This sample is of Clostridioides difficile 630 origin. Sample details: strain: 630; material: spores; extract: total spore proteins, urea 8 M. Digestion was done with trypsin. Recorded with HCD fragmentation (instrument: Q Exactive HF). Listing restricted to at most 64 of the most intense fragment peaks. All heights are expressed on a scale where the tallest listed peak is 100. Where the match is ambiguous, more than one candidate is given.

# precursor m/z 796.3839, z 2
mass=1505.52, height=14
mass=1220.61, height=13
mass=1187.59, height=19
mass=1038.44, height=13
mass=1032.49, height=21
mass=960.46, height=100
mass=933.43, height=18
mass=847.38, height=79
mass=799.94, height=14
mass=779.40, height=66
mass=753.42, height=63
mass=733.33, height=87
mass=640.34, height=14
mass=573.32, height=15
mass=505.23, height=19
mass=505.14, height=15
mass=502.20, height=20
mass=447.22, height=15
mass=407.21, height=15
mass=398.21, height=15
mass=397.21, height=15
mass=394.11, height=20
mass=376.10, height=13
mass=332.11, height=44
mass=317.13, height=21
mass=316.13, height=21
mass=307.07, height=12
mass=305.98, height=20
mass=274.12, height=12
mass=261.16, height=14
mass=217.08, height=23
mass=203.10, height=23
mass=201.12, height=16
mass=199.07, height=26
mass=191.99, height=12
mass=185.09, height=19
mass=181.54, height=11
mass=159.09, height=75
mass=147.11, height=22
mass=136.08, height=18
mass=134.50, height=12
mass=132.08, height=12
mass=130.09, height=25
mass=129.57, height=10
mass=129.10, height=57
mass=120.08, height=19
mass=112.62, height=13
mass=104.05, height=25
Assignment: TTMANIINIDDEGGK
Conf.: 99%
Chemical formula: C65H110N18O26S | Theoretical neutral mass: 1590.7559 Da | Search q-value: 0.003 | Organism: Clostridioides difficile | Observed mass: 1590.753 Da | Residues whose order the peaks leave open: M3-A4, N5-I6, I9-D10, D11-E12
Fragment assignments:
- Imm-M, 104.05
- y1-H2O, 129.10
- y1-NH3, 130.09
- y1, 147.11
- b2-H2O, 185.09
- b2, 203.10
- y3, 261.16
- b3-H2O, 316.13
- MAN internal, 317.13
- b5-NH3, 502.20
- y5, 505.23
- y7, 733.33
- y8, 847.38
- y9, 960.46
- y11, 1187.59